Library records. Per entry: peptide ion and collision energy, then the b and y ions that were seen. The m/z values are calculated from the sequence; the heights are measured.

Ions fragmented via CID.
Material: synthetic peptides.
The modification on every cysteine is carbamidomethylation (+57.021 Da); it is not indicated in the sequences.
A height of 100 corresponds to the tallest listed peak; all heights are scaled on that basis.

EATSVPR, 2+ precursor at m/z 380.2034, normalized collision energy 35
175.119 8 y1
201.087 2 b2
229.640 1 y4^2
272.172 58 y2
280.164 7 y5^2
302.135 6 b3
371.240 100 y3
389.167 1 b4
458.272 6 y4
488.235 3 b5
559.320 4 y5
585.288 2 b6
630.357 1 y6

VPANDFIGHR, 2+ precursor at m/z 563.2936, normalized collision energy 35
175.119 1 y1
197.128 1 b2
268.166 1 b3
312.178 1 y2
315.180 1 y5^2
369.199 9 y3
372.693 1 y6^2
382.208 1 b4
429.714 2 y7^2
465.233 7 y8^2
476.238 1 b9^2
482.283 5 y4
497.235 6 b5
513.759 100 y9^2
629.352 10 y5
644.304 1 b6
744.379 5 y6
757.388 2 b7
814.409 1 b8
858.422 7 y7
929.459 14 y8
951.468 4 b9
1026.512 2 y9

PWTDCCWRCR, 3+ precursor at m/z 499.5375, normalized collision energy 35
168.078 1 y2^2
175.119 4 y1
246.129 1 y3^2
284.139 19 b2
335.150 2 y2
339.169 5 y4^2
385.187 3 b3
419.184 3 y5^2
499.199 1 y6^2
500.214 1 b4
556.713 8 y7^2
581.732 1 b8^2
607.237 100 y8^2
660.245 17 b5
661.747 5 b9^2
677.330 2 y4
700.276 84 y9^2
820.275 1 b6
997.391 1 y6

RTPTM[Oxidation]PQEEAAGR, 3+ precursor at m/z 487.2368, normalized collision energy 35
175.119 1 y1
178.108 1 b3^2
187.611 1 y4^2
228.632 1 b4^2
232.140 7 y2
252.132 1 y5^2
258.156 3 b2
302.150 12 b5^2
303.178 13 y3
316.654 2 y6^2
350.676 2 b6^2
355.209 6 b3
374.215 20 y4
380.683 1 y7^2
414.705 28 b7^2
429.209 100 y8^2
456.257 6 b4
479.227 24 b8^2
502.727 2 y9^2
503.257 32 y5
543.748 27 b9^2
579.266 20 b10^2
601.777 6 y11^2
603.292 100 b5
614.785 9 b11^2
632.300 46 y6
643.296 1 b12^2
652.301 1 y12^2
700.345 1 b6
760.358 2 y7
828.403 3 b7
857.411 27 y8
957.446 1 b8
1004.447 1 y9
1086.488 1 b9
1105.494 1 y10

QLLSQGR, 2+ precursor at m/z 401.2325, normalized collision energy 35
175.119 5 y1
224.119 9 y4^2
232.140 54 y2
242.150 17 b2
280.661 37 y5^2
337.203 16 y6^2
355.234 9 b3
360.199 36 y3
442.266 3 b4
447.231 100 y4
560.315 40 y5
570.325 1 b5
627.346 3 b6
673.399 1 y6